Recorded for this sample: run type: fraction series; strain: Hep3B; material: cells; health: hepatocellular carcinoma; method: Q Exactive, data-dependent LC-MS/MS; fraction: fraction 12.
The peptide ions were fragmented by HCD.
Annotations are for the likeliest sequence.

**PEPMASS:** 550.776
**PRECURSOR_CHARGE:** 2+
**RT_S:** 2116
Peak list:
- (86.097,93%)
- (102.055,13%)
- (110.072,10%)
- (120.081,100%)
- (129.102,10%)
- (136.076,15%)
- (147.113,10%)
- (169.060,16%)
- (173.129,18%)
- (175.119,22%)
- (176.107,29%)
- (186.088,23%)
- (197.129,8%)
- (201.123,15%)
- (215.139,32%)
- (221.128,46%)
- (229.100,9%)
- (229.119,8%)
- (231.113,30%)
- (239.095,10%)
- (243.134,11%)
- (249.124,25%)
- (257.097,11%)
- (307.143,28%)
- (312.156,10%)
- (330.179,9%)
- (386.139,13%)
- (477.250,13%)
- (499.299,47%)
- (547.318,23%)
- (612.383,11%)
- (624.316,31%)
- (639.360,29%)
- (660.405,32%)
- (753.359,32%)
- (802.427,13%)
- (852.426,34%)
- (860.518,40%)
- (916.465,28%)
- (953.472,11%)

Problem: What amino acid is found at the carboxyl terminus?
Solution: Lysine, K.

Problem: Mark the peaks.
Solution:
immonium L/I 86.097
immonium E 102.055
immonium F 120.081
y1-H2O 129.102
y1 147.113
internal TV-CO 173.129
internal TV 201.123
a2 221.128
internal VE 229.119
b2-H2O 231.113
b2 249.124
y2 307.143
b3-H2O 330.179
y4 477.250
y5 624.316
y6 753.359
y7 852.426
y8 953.472

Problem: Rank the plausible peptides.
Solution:
- FTVEFGLC(+57.02)K, 0.99

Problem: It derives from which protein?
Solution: Tryptophan 5-hydroxylase 1 (TPH1, P17752), residues 314 to 322; number of other genes with the same peptide: 2.

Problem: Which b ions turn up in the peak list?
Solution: b2.

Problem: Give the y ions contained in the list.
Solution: y1, y2, y4, y5, y6, y7 and y8.

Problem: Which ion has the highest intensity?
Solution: The peak at m/z 120.081 comes from immonium F, that is, the immonium ion of phenylalanine.